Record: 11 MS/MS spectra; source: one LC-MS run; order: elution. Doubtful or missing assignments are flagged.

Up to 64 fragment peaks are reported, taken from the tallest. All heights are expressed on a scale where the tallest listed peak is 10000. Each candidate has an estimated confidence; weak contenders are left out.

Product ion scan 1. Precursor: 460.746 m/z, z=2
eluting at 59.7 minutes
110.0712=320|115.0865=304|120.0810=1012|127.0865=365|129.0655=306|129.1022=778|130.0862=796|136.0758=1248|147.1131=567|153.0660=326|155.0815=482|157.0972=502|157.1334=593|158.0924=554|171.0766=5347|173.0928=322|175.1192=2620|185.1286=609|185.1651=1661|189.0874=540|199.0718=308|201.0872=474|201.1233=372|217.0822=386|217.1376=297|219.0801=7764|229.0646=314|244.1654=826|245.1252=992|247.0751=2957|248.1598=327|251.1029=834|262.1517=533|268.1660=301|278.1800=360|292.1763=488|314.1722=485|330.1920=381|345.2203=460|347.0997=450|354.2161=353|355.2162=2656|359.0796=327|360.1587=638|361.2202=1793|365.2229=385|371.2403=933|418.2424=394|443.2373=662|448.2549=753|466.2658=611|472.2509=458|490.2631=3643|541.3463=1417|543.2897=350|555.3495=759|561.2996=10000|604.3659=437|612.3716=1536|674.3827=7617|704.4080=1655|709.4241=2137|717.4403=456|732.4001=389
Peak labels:
- Imm-Y, 136.0758
- y1-NH3, 158.0924
- y1, 175.1192
- a2, 189.0874
- b2-H2O, 199.0718
- b2, 217.0822
- y3-NH3, 354.2161
- y3, 371.2403
- y5, 541.3463
- y6, 704.4080
Proposed sequence: TDYGLPVR
How sure: fairly confident
Modified residues: none; Calculated mass: 919.4763 Da
Further peaks fit a co-eluting peptide: DMLAEVSR (2+, m/z 460.73): b2 247.0751, y2 262.1517, b3 360.1587, y3 361.2202, y4 490.2631, y5 561.2996, y6 674.3827

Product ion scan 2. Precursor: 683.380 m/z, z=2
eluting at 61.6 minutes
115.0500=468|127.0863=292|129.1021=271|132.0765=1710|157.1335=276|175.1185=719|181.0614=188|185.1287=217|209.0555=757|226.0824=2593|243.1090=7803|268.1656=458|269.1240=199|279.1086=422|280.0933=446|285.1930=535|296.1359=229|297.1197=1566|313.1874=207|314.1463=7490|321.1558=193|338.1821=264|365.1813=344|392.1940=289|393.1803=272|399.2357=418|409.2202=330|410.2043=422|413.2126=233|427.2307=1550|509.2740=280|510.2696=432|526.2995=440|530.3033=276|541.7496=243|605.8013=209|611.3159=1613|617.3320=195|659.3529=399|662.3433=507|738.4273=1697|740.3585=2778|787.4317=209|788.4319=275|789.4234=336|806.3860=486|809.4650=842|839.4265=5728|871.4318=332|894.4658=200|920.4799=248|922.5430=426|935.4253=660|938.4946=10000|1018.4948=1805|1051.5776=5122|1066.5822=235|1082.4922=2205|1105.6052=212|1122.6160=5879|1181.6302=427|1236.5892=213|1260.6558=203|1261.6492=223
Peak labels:
- a2, 157.1335
- y1, 175.1185
- b2, 185.1287
- y6, 738.4273
- y7, 809.4650
- y8, 922.5430
- y11, 1181.6302
Proposed sequence: LADGSLAPQQPLR
How sure: fairly confident
Modified residues: none; Calculated mass: 1364.7412 Da
Further peaks fit a co-eluting peptide: NQAIVVETTAYR (2+, m/z 682.86): b2 243.1090, b3 314.1463, y2 338.1821, y3 409.2202, b4 427.2307, y4 510.2696, b5 526.2995, y5 611.3159, y6 740.3585, y7 839.4265, y8 938.4946, y9 1051.5776, y10 1122.6160

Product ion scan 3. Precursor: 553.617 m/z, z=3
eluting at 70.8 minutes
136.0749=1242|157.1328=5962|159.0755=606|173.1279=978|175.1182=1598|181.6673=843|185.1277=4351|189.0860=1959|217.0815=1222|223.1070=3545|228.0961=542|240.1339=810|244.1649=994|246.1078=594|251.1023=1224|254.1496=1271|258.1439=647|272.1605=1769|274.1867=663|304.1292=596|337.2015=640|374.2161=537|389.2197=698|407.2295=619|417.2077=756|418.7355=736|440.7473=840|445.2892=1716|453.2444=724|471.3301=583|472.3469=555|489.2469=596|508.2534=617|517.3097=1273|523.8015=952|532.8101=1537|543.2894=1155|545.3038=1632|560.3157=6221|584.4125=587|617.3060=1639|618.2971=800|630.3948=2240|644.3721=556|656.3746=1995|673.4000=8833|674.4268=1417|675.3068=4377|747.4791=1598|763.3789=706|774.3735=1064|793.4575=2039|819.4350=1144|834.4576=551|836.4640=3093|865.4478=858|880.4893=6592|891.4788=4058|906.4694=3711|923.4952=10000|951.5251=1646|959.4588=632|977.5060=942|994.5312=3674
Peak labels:
- a2, 157.1328
- y1, 175.1182
- b2, 185.1277
- a3, 244.1649
- b3-H2O, 254.1496
- b3, 272.1605
- y3, 374.2161
- y4, 489.2469
- y6, 675.3068
- y7, 774.3735
- y9, 959.4588
Proposed sequence: ALSTLDVNAVGEDAQR
How sure: confident
Modified residues: none; Calculated mass: 1657.8271 Da
Further peaks fit a co-eluting peptide: TGSIYIVKPK (2+, m/z 553.33): b2 159.0755, b3 246.1078, y4 471.3301, y5 584.4125, y6 747.4791

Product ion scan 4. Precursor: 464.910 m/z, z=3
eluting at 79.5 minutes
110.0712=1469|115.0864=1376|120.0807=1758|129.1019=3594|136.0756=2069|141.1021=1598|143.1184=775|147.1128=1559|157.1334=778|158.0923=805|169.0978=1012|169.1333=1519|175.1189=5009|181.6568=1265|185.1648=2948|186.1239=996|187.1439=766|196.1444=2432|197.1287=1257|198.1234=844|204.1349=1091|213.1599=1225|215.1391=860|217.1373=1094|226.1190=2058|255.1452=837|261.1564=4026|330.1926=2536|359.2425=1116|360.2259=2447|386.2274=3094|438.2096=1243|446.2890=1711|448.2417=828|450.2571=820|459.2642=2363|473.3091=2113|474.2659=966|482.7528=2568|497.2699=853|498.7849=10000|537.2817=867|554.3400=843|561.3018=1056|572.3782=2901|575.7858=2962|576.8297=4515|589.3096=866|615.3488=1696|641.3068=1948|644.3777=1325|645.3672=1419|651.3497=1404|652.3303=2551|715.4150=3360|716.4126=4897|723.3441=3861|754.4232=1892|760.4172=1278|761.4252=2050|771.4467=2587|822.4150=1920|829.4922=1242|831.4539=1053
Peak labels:
- y1-NH3, 158.0923
- y1, 175.1189
- y3, 359.2425
- y4, 474.2659
- y5, 561.3018
Proposed sequence: KM(ox)SALVDASDALR
How sure: fairly confident
Modified residues: oxidation on M2; Calculated mass: 1391.7079 Da
Further peaks fit a co-eluting peptide: ATHQVDAVVLVGGK (3+, m/z 465.26): y1 147.1128, y2 204.1349, y3 261.1564, y4 360.2259, b4 438.2096, y5 473.3091, b5 537.2817, y6 572.3782, b7 723.3441, b8 822.4150

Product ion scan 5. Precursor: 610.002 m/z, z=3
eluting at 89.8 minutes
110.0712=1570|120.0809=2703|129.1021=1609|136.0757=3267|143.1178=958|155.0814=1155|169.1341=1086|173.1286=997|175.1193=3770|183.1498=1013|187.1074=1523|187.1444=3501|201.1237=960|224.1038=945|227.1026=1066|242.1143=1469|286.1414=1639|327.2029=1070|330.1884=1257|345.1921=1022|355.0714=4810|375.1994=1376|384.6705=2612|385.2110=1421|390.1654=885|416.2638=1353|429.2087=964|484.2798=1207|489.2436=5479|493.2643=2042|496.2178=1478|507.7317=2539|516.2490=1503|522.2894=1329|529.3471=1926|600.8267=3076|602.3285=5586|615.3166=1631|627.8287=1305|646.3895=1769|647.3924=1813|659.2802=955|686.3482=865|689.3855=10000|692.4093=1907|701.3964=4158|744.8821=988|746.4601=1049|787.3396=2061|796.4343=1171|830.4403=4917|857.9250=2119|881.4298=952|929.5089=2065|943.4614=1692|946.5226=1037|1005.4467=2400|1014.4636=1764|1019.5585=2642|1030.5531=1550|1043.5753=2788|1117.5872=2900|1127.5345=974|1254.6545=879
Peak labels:
- y1-H2O, 129.1021
- a2, 143.1178
- y2-NH3, 187.1074
- internal-PGS-H2O, 224.1038
- internal-PGS, 242.1143
- b3, 286.1414
- internal-VVM, 330.1884
- y7 2+, 345.1921
- b4, 385.2110
- b5, 484.2798
- y5, 493.2643
- y11 2+, 522.2894
- b6, 615.3166
- y7, 689.3855
- y10-NH3, 929.5089
- y10, 946.5226
- y11, 1043.5753
Proposed sequence: VADVVMVAPGSIPVTTSGK
How sure: fairly confident
Modified residues: none; Calculated mass: 1826.9812 Da
Further peaks fit a co-eluting peptide: LPEYAHSTVEVLNAER (3+, m/z 609.98): y1 175.1193, y3 375.1994, y4 489.2436, y5 602.3285, y6 701.3964, y7 830.4403, y9 1030.5531, y10 1117.5872, b10 1127.5345, y11 1254.6545

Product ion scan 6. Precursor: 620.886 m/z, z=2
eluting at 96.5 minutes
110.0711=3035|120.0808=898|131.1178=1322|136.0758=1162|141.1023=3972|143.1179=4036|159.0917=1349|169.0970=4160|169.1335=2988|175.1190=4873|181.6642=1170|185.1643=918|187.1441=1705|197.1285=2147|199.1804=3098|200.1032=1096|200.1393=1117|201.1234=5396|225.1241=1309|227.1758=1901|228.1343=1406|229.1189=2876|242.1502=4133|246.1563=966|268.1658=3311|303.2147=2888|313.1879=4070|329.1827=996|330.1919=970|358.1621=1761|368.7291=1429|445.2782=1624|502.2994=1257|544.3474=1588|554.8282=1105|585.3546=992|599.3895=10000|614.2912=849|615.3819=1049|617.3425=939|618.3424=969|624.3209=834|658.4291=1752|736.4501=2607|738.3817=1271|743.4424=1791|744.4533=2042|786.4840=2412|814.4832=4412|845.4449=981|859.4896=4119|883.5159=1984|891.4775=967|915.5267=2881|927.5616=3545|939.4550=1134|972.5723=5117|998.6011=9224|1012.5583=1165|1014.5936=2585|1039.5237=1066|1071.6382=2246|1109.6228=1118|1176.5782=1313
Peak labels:
- y1, 175.1190
- a2, 199.1804
- b2, 227.1758
- y6, 658.4291
- y7, 786.4840
- y8, 915.5267
- y9, 1014.5936
Proposed sequence: LLVEQASVILR
How sure: fairly confident
Modified residues: none; Calculated mass: 1239.7551 Da
Further peaks fit a co-eluting peptide: IQALAQIIVDR (2+, m/z 620.37): b2 242.1502, b3 313.1879, y4 502.2994, y5 615.3819, y6 743.4424, y7 814.4832, y8 927.5616, y9 998.6011

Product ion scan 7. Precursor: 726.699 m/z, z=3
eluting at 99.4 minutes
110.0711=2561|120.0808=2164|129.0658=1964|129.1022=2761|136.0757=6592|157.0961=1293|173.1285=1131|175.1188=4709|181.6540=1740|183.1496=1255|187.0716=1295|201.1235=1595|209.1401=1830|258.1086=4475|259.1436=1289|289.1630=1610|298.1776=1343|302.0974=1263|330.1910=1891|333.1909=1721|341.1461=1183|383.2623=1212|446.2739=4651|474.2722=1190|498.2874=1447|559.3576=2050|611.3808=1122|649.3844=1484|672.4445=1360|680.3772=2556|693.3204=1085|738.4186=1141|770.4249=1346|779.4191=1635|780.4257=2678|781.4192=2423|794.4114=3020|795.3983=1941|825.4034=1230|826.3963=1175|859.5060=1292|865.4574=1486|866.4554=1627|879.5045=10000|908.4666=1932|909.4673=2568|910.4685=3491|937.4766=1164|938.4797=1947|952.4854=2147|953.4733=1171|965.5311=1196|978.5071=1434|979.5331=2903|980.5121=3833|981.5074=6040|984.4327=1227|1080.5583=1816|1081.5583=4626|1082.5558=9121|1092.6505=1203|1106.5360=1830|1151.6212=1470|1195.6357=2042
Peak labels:
- Imm-F, 120.0808
- y1, 175.1188
- a2, 183.1496
- y2-NH3, 259.1436
- b3, 298.1776
- y6, 680.3772
- b7, 738.4186
- y7, 794.4114
- y8, 865.4574
- y8 isotope, 866.4554
- y9, 952.4854
- b9-NH3, 978.5071
Proposed sequence: LPSIPMVQEC(cam)ASANGFTVTR
How sure: fairly confident
Modified residues: carbamidomethylation on C10; Calculated mass: 2177.0609 Da
Further peaks fit a co-eluting peptide: AGEITAEMAFIAAR (2+, m/z 725.87): b2 129.0658, b3 258.1086, y7 779.4191, y8 908.4666, y10 1080.5583

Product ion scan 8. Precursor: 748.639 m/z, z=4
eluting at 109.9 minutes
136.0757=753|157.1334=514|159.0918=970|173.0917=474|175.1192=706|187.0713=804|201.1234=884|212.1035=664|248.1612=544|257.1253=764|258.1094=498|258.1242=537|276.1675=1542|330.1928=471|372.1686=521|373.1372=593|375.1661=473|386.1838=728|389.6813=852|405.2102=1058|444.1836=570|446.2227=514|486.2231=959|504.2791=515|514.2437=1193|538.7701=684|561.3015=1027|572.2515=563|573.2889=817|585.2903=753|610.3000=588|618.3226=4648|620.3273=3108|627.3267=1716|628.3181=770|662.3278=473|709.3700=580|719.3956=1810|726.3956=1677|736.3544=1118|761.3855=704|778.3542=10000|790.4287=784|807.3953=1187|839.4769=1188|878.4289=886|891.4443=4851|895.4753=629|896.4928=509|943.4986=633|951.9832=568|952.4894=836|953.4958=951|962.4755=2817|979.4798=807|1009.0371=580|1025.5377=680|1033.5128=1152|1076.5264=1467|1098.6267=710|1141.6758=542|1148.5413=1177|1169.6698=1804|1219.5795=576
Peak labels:
- Imm-Y, 136.0757
- Imm-W, 159.0918
- a2, 173.0917
- y2, 248.1612
- b4, 444.1836
- b5, 572.2515
- y6, 620.3273
- y7, 719.3956
- y8, 790.4287
Proposed sequence: AEWGQPNYPVVPGHEIAGVVTAVGSEVTK
How sure: tentative
Further peaks fit a co-eluting peptide: AWQQIVLGEADAAIC(cam)GGVETR (3+, m/z 748.71): y1 175.1192, b2 258.1242, y2 276.1675, b3 386.1838, y3 405.2102, y4 504.2791, b4 514.2437, y5 561.3015, y6 618.3226, b5 627.3267, b6 726.3956, y7 778.3542, b7 839.4769, y8 891.4443, y9 962.4755, b9 1025.5377, y10 1033.5128, y11 1148.5413, y12 1219.5795

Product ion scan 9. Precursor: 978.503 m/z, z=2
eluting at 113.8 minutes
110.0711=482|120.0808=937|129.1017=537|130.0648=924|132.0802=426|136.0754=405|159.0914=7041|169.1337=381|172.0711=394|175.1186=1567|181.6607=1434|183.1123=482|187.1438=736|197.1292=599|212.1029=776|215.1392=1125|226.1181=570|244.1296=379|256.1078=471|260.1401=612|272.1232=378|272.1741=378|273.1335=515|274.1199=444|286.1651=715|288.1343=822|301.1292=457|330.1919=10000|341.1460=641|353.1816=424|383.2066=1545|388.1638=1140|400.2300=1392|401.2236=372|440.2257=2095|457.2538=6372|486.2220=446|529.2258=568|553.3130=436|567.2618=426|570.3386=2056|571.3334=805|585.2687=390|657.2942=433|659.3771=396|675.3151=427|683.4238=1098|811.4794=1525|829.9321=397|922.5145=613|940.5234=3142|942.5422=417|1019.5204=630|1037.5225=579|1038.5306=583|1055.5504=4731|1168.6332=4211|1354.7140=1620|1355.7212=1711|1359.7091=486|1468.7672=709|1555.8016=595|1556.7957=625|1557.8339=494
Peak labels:
- Imm-W, 159.0914
- y1, 175.1186
- a2, 187.1438
- b2-H2O, 197.1292
- b2, 215.1392
- internal-PQ, 226.1181
- internal-WS-H2O, 256.1078
- internal-TW-CO, 260.1401
- internal-NW-CO, 273.1335
- internal-WS, 274.1199
- internal-TW, 288.1343
- internal-NW, 301.1292
- b3-H2O, 383.2066
- internal-WSN, 388.1638
- y3, 400.2300
- b3, 401.2236
- y4-NH3, 440.2257
- y4, 457.2538
- internal-IDEQ, 486.2220
- y5-NH3, 553.3130
- y5, 570.3386
- b5-NH3, 585.2687
- y6, 683.4238
- y7, 811.4794
- y8-H2O, 922.5145
- y8, 940.5234
- y9-NH3, 1038.5306
- y9, 1055.5504
- y10, 1168.6332
- y11, 1354.7140
- y11 isotope, 1355.7212
- y12, 1468.7672
- y13, 1555.8016
- b13, 1556.7957
Proposed sequence: ITWSNWIDEQLLGPQR
How sure: confident
Modified residues: none; Calculated mass: 1954.9901 Da

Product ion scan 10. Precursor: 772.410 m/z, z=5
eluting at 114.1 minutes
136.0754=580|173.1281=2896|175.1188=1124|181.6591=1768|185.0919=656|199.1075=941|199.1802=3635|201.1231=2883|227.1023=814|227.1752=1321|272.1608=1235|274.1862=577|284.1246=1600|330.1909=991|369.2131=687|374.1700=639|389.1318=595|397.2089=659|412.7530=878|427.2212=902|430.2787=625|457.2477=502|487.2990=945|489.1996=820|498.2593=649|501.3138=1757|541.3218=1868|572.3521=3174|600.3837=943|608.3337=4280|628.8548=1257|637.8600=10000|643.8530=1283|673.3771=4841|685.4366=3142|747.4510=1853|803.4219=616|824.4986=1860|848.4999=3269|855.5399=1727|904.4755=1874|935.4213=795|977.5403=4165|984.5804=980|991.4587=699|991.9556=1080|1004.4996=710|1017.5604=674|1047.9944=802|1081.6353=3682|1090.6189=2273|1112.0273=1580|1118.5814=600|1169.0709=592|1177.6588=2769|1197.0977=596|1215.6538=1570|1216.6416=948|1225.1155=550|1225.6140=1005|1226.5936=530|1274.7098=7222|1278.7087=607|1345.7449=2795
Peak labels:
- y1, 175.1188
- a2, 199.1802
- b2, 227.1752
- internal-AIS, 272.1608
- internal-PEG, 284.1246
- internal-TDGD, 389.1318
- internal-PEGI, 397.2089
- y4, 430.2787
- y5, 501.3138
- y11 2+, 541.3218
- y6, 572.3521
- y7, 685.4366
- y9, 855.5399
- y10, 984.5804
- b21 2+, 1047.9944
- y11, 1081.6353
- b25 2+, 1225.1155
- b25 2+ isotope, 1225.6140
- y14-H2O, 1278.7087
Proposed sequence: LITDGDVAGAISAC(cam)RPHSGTDLLAGIGGTPEGIIAAAAIR
How sure: fairly confident
Modified residues: carbamidomethylation on C14; Calculated mass: 3857.0105 Da

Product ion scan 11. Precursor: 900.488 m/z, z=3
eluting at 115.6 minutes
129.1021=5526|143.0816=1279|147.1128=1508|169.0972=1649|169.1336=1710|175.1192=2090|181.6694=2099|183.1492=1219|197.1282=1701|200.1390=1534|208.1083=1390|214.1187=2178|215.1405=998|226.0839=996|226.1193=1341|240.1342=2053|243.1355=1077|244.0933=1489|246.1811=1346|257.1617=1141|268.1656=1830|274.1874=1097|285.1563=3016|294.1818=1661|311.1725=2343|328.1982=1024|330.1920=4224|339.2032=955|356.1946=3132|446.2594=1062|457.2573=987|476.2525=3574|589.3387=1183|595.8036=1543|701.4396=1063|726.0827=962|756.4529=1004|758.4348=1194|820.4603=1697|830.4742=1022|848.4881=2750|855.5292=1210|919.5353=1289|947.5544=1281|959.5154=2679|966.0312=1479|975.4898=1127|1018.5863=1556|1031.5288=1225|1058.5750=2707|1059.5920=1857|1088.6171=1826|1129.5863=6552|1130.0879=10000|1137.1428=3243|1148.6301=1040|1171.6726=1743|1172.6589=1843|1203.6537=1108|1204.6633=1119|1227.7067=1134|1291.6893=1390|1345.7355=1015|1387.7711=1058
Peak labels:
- y1-H2O, 129.1021
- y1, 147.1128
- b2-H2O, 208.1083
- b2, 226.1193
- y2, 246.1811
- b3, 339.2032
- y8, 820.4603
- b8-H2O, 848.4881
- y9-CH4SO, 855.5292
- y9, 919.5353
- b9-H2O, 947.5544
- b11-NH3, 1148.6301
- y12, 1204.6633
- y13, 1291.6893
Proposed sequence: QPIATILEVAEDKSADVVGM(ox)SGLLVK
How sure: fairly confident
Modified residues: oxidation on M20; Calculated mass: 2698.4463 Da

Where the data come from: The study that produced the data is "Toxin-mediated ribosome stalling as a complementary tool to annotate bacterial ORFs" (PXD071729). Sample from Mycobacterium tuberculosis H37Rv. The peptides come from proteins digested with trypsin. The instrument in this experiment was Orbitrap Eclipse.